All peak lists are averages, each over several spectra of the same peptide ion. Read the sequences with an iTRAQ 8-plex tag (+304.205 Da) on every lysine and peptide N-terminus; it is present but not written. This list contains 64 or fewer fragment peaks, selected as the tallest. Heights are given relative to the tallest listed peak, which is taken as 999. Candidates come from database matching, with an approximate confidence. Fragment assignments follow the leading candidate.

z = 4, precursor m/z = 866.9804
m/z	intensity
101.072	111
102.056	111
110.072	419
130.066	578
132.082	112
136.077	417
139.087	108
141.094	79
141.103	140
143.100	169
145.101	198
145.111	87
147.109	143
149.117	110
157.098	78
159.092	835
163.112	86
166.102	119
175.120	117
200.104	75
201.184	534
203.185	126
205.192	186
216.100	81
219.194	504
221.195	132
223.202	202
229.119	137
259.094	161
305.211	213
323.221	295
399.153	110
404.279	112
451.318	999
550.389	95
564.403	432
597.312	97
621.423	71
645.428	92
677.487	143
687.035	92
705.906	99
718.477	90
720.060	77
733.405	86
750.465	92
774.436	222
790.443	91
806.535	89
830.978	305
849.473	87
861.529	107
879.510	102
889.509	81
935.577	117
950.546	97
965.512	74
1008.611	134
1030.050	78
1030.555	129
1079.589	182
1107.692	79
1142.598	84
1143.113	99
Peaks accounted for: y1+ 451.32 | y2+ 564.40 | y3+ 677.49 | y4+ 806.54 | y5+ 935.58 | b6+ 790.44 | b7+ 889.51 | b12++ 705.91 | b13++ 774.44 | b14++ 830.98 | b15++ 879.51 | b18++ 1030.05 | b18+++ 687.04 | b19++ 1079.59 | b19+++ 720.06 | internal-GV 157.10 | internal-AGA 200.10 | internal-EV 229.12 | internal-EE 259.09 | internal-PN[+0.9840]GE 399.15 | immonium Q 101.07 | immonium E 102.06 | immonium H 110.07 | immonium W 159.09 | intact tag 305.21 | b18++ isotope 1030.56
Peptide call: QAGATGVVTALHHIPN[+0.9840]GEVWSVEEILK
Confidence: 99%
PTMs: deamidation on N16
Calculated monoisotopic mass: 3463.8925 Da
Protein: Mannonate dehydratase (uxuA, P24215)
Residues: 21-47
Species: Escherichia coli

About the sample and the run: The sample was obtained from Escherichia coli. The fragmentation method was HCD.